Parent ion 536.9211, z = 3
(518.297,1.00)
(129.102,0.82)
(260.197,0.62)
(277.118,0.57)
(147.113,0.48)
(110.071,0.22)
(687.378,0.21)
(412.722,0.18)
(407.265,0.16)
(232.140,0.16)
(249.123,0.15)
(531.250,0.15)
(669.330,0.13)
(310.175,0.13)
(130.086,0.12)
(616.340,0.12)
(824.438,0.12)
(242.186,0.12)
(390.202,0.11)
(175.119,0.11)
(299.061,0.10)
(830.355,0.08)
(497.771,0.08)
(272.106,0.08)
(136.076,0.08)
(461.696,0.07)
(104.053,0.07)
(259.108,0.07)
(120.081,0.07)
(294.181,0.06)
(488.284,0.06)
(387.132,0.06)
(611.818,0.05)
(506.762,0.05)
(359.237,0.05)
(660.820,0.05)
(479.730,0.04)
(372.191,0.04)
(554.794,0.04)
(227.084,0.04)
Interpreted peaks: 175.119 y1, 359.237 y3, 488.284 y4, 616.340 y5, 687.378 y6, 824.438 y7, 412.722 y7 2+, 497.771 y9 2+, 554.794 y10 2+, 611.818 y11 2+, 669.330 y12 2+, 272.106 b2, 387.132 b3, 461.696 b8 2+, 660.820 y12-NH3 2+, 531.250 precursor-NH3 3+, 110.071 imm. H
Potential peptides:
* C(+39.99)KDNNGIHAQEALR [leaning, 75%]
* anything else [doubtful, 25%]

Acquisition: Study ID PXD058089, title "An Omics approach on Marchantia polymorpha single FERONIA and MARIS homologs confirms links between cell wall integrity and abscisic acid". The analysed material came from Marchantia polymorpha. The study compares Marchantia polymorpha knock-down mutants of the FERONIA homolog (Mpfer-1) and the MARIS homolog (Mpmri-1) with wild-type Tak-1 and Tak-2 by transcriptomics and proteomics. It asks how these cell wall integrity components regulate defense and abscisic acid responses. Recorded for this sample: run type: fraction series; material: thallus with rhizoids; pooled conditions: Tak-1, Tak-2, Mpfer-1, Mpmri-1; extract: strong cation exchange fractionation; fraction: SCX fraction 7. Cleaved with trypsin. Instrument and fragmentation method: Q Exactive Plus, HCD.